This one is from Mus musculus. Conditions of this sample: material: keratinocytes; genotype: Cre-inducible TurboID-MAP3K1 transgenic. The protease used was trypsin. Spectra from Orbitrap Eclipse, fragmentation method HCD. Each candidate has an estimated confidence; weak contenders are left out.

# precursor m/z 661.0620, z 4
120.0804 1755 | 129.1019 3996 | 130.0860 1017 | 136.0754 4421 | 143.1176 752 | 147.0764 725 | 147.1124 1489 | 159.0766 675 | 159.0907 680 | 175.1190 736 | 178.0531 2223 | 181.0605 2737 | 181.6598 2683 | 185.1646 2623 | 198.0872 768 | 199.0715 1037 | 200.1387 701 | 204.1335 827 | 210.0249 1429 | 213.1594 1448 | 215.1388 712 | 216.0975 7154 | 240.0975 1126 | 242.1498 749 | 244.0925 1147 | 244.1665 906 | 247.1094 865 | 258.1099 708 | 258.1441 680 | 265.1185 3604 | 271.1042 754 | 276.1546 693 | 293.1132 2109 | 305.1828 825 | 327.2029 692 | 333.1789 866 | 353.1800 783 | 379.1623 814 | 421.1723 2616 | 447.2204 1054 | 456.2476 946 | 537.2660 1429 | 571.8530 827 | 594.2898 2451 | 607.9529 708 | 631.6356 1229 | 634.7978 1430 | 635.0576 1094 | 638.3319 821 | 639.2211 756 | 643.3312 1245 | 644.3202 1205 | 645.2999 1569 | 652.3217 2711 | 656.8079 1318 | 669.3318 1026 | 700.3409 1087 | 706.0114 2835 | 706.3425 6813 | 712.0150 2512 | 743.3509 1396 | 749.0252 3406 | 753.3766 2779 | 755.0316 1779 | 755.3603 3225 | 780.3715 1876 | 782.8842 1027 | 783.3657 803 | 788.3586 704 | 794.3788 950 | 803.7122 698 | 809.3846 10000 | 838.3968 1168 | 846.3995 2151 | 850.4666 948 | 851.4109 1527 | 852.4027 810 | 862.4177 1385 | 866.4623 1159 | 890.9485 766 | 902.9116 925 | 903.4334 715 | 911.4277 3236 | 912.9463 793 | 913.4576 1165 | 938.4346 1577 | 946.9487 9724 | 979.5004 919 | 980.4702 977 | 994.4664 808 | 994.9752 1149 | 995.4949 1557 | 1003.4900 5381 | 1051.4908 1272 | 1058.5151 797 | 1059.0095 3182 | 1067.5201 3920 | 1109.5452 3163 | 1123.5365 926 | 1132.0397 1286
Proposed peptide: SQYEQLAEQNRKDAEAWFNE[+57.0215]K
Estimated confidence: toss-up, 60%
Precursor neutral mass: 2640.219 Da
Fragment ions: y(19)³⁺ 809.3846, y(15)²⁺ 946.9487, b(2) 216.0975, y(16)²⁺ 1003.4900, Y immonium 136.0754, y(1)-H2O 129.1019, y(17)²⁺ 1067.5201, int(YE-CO) 265.1185, y(14)²⁺ 911.4277, y(18)³⁺ M+1 755.3603, y(17)-NH3²⁺ 1059.0095, int(QYE) 421.1723, y(17)³⁺ 712.0150, y(4) 594.2898, int(YE) 293.1132, y(5) 780.3715, y(18)³⁺ 755.0316, F immonium 120.0804, y(15)-NH3²⁺ 938.4346, y(6) 851.4109, y(1) 147.1124, prec-NH3⁴⁺ 656.8079, y(18)²⁺ 1132.0397, y(8) 1051.4908, y(15)³⁺ 631.6356, y(13)-NH3²⁺ 838.3968, y(16)-NH3²⁺ 994.9752, int(EQ-H2O) 240.0975, y(3) 447.2204, b(2)-NH3 199.0715, y(12)²⁺ 782.8842, y(16)³⁺ 669.3318, y(1)-NH3 130.0860, y(18)-NH3²⁺ 1123.5365, y(14)-NH3²⁺ 902.9116, y(2) 333.1789, b(3) 379.1623, y(17)-H2O²⁺ 1058.5151, b(2)-H2O 198.0872, int(QL) 242.1498, int(EQ) 258.1099, y(14)³⁺ 607.9529, W immonium 159.0907